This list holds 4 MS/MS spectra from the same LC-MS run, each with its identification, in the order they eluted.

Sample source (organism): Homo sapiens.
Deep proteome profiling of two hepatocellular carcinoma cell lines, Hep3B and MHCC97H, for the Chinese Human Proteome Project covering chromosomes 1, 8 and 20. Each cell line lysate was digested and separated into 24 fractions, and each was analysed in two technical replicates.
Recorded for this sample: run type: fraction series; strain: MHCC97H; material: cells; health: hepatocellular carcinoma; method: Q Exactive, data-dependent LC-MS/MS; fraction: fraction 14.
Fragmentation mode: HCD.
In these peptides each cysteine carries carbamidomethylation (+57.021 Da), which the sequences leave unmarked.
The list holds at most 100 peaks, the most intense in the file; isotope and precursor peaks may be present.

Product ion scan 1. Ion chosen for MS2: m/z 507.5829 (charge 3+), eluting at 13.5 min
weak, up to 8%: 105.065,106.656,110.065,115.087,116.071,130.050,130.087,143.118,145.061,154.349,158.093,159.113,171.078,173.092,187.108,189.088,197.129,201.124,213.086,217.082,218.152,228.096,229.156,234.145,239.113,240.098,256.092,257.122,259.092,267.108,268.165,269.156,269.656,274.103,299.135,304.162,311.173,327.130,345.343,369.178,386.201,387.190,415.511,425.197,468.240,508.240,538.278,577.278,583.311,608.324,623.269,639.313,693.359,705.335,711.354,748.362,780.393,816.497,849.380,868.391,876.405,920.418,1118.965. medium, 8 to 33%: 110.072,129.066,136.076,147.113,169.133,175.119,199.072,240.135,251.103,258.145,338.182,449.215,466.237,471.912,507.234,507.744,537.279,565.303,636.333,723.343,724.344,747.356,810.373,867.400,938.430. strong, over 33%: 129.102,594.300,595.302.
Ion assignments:
175.12,y1
338.18,y2
466.24,y3
537.28,y4
594.30,y5
723.34,y6
810.37,y7
867.40,y8
938.43,y9
258.15,b2
387.19,b3
583.31,b5
158.09,y1-NH3
449.22,y3-NH3
577.28,y5-NH3
705.34,y6-H2O
849.38,y8-H2O
425.20,y8-H2O++
920.42,y9-H2O
240.14,b2-H2O
369.18,b3-H2O
565.30,b5-H2O
636.33,b6-H2O
693.36,b7-H2O
780.39,b8-H2O
129.07,internal-AG
145.06,internal-GS
169.13,internal-PV-CO
189.09,internal-SE-CO
197.13,internal-PV
199.07,internal-SE-H2O
217.08,internal-SE
256.09,internal-GSE-H2O
257.12,internal-GAQ
268.17,internal-PVA
274.10,internal-GSE
136.08,Y immonium
538.28,y4 13C
595.30,y5 13C
724.34,y6 13C
Ranking:
  EKQ(deam)PVAGSEGAQYR (0.99)

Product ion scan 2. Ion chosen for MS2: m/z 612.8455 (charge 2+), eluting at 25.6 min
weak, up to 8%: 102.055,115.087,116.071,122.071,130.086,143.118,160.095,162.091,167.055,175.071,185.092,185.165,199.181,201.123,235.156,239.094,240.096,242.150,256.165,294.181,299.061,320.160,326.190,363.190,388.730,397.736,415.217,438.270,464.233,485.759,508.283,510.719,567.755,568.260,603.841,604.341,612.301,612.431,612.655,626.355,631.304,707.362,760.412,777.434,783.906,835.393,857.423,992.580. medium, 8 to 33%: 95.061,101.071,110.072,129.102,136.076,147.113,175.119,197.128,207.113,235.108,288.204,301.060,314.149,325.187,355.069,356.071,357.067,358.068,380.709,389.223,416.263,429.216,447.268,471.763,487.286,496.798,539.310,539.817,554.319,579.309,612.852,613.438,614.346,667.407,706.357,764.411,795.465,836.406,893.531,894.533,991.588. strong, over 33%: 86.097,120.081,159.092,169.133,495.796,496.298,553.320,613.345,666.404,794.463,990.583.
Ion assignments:
175.12,y1
288.20,y2
416.26,y3
553.32,y4
666.40,y5
794.46,y6
397.74,y6++
893.53,y7
447.27,y7++
990.58,y8
495.80,y8++
539.31,y9++
235.11,b2
777.43,y6-NH3
389.22,y6-NH3++
487.29,y8-NH3++
314.15,b3-H2O
207.11,a2
603.84,precursor-H2O++
169.13,internal-PV-CO
185.09,internal-SP
197.13,internal-PV
242.15,internal-QL
325.19,internal-PVQ
438.27,internal-PVQL
86.10,L/I immonium
101.07,Q immonium
110.07,H immonium
120.08,F immonium
326.19,internal-PVQ 13C
496.30,y8++ 13C
496.80,y8++ 13C2
539.82,y9++ 13C
554.32,y4 13C
667.41,y5 13C
795.47,y6 13C
894.53,y7 13C
991.59,y8 13C
Ranking:
  FSPVQLHQLR (0.99)

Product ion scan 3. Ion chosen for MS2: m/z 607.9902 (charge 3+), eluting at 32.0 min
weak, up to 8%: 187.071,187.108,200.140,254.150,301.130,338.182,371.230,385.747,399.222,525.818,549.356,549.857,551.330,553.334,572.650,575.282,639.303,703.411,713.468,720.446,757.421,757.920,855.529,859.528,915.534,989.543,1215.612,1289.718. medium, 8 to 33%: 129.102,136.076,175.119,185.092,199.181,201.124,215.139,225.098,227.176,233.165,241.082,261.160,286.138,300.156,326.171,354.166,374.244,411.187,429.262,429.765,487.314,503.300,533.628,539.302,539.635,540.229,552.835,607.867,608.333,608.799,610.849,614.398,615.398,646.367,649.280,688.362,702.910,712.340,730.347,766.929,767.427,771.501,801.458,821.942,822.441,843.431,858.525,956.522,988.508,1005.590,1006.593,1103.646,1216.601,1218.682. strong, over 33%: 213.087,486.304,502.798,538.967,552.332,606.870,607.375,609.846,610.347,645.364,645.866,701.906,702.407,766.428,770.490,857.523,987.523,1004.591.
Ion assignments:
175.12,y1
486.30,y4
614.40,y5
713.47,y6
770.49,y7
385.75,y7++
857.52,y8
429.26,y8++
1004.59,y9
502.80,y9++
552.33,y10++
1218.68,y11
609.85,y11++
1289.72,y12
645.36,y12++
701.91,y13++
766.43,y14++
757.42,y14-H2O++
187.07,internal-AD
215.14,internal-LT
286.14,internal-ADV
300.16,internal-LAD
399.22,internal-LADV
429.77,y8++ 13C
503.30,y9++ 13C
552.84,y10++ 13C
553.33,y10++ 13C2
610.35,y11++ 13C
610.85,y11++ 13C2
615.40,y5 13C
645.87,y12++ 13C
646.37,y12++ 13C2
702.41,y13++ 13C
702.91,y13++ 13C2
703.41,y13++ 13C3
757.92,y14-H2O++ 13C
766.93,y14++ 13C
767.43,y14++ 13C2
858.53,y8 13C
859.53,y8 13C2
1005.59,y9 13C
1006.59,y9 13C2
Ranking:
  (ac)-M(ox)TELADVFSGVKPLTR (0.90)

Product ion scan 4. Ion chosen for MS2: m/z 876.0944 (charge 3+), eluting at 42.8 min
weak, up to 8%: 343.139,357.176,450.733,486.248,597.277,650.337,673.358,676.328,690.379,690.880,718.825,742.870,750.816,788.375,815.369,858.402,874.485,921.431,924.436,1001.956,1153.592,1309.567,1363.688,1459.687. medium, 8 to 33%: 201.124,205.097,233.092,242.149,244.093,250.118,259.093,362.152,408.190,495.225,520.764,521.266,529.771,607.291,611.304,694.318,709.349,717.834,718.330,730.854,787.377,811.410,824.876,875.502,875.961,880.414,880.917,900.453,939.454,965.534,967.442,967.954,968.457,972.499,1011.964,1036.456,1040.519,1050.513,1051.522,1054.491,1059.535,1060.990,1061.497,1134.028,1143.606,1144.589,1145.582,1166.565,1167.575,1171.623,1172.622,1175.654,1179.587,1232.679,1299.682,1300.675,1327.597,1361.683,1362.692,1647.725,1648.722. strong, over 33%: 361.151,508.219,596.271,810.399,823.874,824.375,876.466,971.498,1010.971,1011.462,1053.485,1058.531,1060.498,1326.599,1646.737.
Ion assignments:
408.19,y3
495.23,y4
596.27,y5
709.35,y6
810.40,y7
939.45,y8
1053.49,y9
1166.57,y10
1326.60,y11
787.38,b6
900.45,b7
450.73,b7++
971.50,b8
486.25,b8++
1058.53,b9
529.77,b9++
1171.62,b10
1299.68,b11
650.34,b11++
1459.69,b12
921.43,y8-H2O
1036.46,y9-NH3
1309.57,y11-NH3
1040.52,b9-H2O
520.76,b9-H2O++
1153.59,b10-H2O
361.15,a3
201.12,internal-SL
242.15,internal-LQ
244.09,internal-NE
357.18,internal-LNE
362.15,a3 13C
521.27,b9-H2O++ 13C
597.28,y5 13C
788.38,b6 13C
972.50,b8 13C
1054.49,y9 13C
1059.54,b9 13C
1167.58,y10 13C
1172.62,b10 13C
1300.68,b11 13C
1327.60,y11 13C
Ranking:
  LCDRLELASLQCLNETLTSCTK via the M+1 peak (0.90)